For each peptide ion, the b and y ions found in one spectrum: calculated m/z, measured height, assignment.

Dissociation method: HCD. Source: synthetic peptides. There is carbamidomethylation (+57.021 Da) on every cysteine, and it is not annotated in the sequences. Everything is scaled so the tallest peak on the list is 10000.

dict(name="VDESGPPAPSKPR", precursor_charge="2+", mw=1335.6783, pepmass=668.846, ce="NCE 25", Mz=[215.103, 272.172, 344.145, 400.267, 425.251, 431.177, 453.761, 488.199, 497.277, 561.799, 584.352, 585.251, 619.312, 655.389, 752.441, 753.341, 849.494, 906.516, 993.548, 1065.521, 1122.590], RelativeIntensity=[1000, 2400, 800, 200, 7798, 700, 3000, 800, 4500, 10000, 5298, 300, 2500, 300, 2400, 2200, 4399, 2500, 1500, 500, 300], label=["b2+", "y2+", "b3+", "y3+", "y8++", "b4+", "y9++", "b5+", "y10++", "y11++", "y5+", "b6+", "y12++", "y6+", "y7+", "b8+", "y8+", "y9+", "y10+", "b11+", "y11+"])

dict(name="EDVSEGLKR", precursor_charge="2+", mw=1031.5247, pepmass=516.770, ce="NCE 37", Mz=[175.119, 237.163, 245.077, 301.685, 303.214, 344.145, 345.201, 394.735, 416.298, 452.248, 473.319, 602.362, 689.394, 788.462, 903.489], RelativeIntensity=[2300, 200, 4199, 200, 700, 300, 2100, 1000, 400, 400, 5200, 3201, 10000, 2100, 600], label=["y1+", "y4++", "b2+", "y5++", "y2+", "b3+", "y6++", "y7++", "y3+", "y8++", "y4+", "y5+", "y6+", "y7+", "y8+"])

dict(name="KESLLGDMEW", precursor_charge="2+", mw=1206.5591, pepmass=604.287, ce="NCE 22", Mz=[205.097, 258.145, 334.140, 458.261, 465.180, 502.242, 571.345, 580.207, 628.366, 637.229, 743.393, 750.313, 863.397, 874.434, 1003.477], RelativeIntensity=[8599, 200, 1100, 900, 400, 700, 3201, 100, 400, 1200, 1400, 700, 200, 2900, 10000], label=["y1+", "b2+", "y2+", "b4+", "y3+", "b9++", "b5+", "y4+", "b6+", "y5+", "b7+", "y6+", "y7+", "b8+", "b9+"])

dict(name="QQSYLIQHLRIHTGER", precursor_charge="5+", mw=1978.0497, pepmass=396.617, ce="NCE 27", Mz=[175.119, 231.619, 257.124, 300.148, 344.156, 361.183, 373.544, 416.230, 434.741, 453.925, 462.231, 491.283, 491.620, 507.220, 545.974, 559.812, 599.290, 620.304, 623.842, 680.384, 712.374, 736.926], RelativeIntensity=[1349, 225, 1124, 337, 1236, 899, 3259, 1349, 899, 6968, 1910, 4382, 2922, 1686, 337, 10000, 674, 674, 6069, 1236, 225, 337], label=["y1+", "y4++", "b2+", "y5++", "b3+", "y3+", "y9+++", "y10+++", "y7++", "y11+++", "y4+", "y8++", "y12+++", "b4+", "y13+++", "y9++", "y5+", "b5+", "y10++", "y11++", "y6+", "y12++"])

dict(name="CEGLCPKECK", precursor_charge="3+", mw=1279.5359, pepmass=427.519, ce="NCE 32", Mz=[147.113, 290.081, 307.143, 331.171, 347.102, 411.186, 436.186, 460.186, 467.728, 496.239, 560.760, 564.281, 661.334, 821.364, 845.364], RelativeIntensity=[2300, 1200, 3101, 1300, 1400, 6499, 1801, 500, 900, 4299, 1300, 1801, 10000, 3000, 300], label=["y1+", "b2+", "y2+", "y5++", "b3+", "y6++", "y3+", "b4+", "y7++", "y8++", "y9++", "y4+", "y5+", "y6+", "b7+"])

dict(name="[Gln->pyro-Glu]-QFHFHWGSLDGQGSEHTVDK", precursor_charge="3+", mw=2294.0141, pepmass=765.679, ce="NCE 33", Mz=[147.113, 262.140, 300.161, 361.208, 396.167, 408.198, 433.690, 436.709, 462.201, 462.256, 500.738, 505.717, 529.249, 543.235, 562.259, 586.763, 599.315, 619.773, 643.305, 648.283, 680.294, 712.313, 728.357, 808.371, 815.389, 866.373, 872.411, 876.900, 923.395, 967.914, 1000.469, 1010.427, 1057.491, 1123.511, 1172.518, 1238.538, 1285.602, 1295.559, 1429.655], RelativeIntensity=[4900, 5200, 900, 1700, 10000, 400, 700, 1000, 3601, 2600, 300, 6001, 1100, 5098, 400, 500, 3000, 4399, 400, 1500, 8301, 600, 1500, 500, 1700, 1899, 6201, 700, 2000, 300, 400, 1700, 2200, 400, 1500, 1600, 300, 800, 600], label=["y1+", "y2+", "y5++", "y3+", "b3+", "y7++", "b6++", "y8++", "b7++", "y4+", "y9++", "b8++", "y10++", "b4+", "b9++", "y11++", "y5+", "b10++", "y12++", "b11++", "b5+", "b12++", "y6+", "y15++", "y7+", "b6+", "y8+", "y16++", "b7+", "b17++", "y9+", "b8+", "y10+", "b9+", "y11+", "b10+", "y12+", "b11+", "y14+"])

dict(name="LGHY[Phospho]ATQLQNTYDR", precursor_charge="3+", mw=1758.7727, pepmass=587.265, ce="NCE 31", Mz=[175.119, 290.146, 308.172, 362.147, 426.176, 453.209, 482.718, 551.201, 554.257, 622.238, 668.300, 723.286, 796.358, 851.345, 909.442, 964.429], RelativeIntensity=[3401, 1000, 300, 400, 1899, 2400, 1200, 400, 3301, 1500, 10000, 1700, 6401, 6802, 1899, 2200], label=["y1+", "y2+", "b3+", "b6++", "b7++", "y3+", "b8++", "b4+", "y4+", "b5+", "y5+", "b6+", "y6+", "b7+", "y7+", "b8+"])

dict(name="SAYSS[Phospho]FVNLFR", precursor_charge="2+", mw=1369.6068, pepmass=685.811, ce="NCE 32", Mz=[159.076, 175.119, 322.140, 322.187, 435.271, 549.314, 648.383, 795.451, 962.450, 1049.482, 1212.545], RelativeIntensity=[2900, 3401, 2500, 2700, 1801, 10000, 6099, 4099, 2100, 2500, 1200], label=["b2+", "y1+", "b3+", "y2+", "y3+", "y4+", "y5+", "y6+", "y7+", "y8+", "y9+"])

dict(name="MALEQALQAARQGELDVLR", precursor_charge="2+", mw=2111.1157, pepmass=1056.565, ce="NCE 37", Mz=[175.119, 203.085, 288.203, 316.169, 387.271, 445.212, 502.298, 573.270, 615.382, 644.307, 734.915, 744.425, 749.378, 757.391, 801.446, 834.463, 885.450, 898.984, 929.505, 955.526, 956.487, 991.045, 1027.524, 1156.643, 1183.625, 1497.748, 1725.859, 1938.011], RelativeIntensity=[7500, 3401, 800, 1899, 10000, 1100, 900, 600, 1899, 1200, 200, 300, 200, 300, 1000, 2300, 300, 400, 900, 200, 300, 200, 200, 300, 500, 800, 3101, 500], label=["y1+", "b2+", "y2+", "b3+", "y3+", "b4+", "y4+", "b5+", "y5+", "b6+", "y13++", "y6+", "b14++", "b7+", "y7+", "y15++", "b8+", "y16++", "y8+", "y17++", "b9+", "y18++", "b10+", "y10+", "b11+", "b14+", "b16+", "b18+"])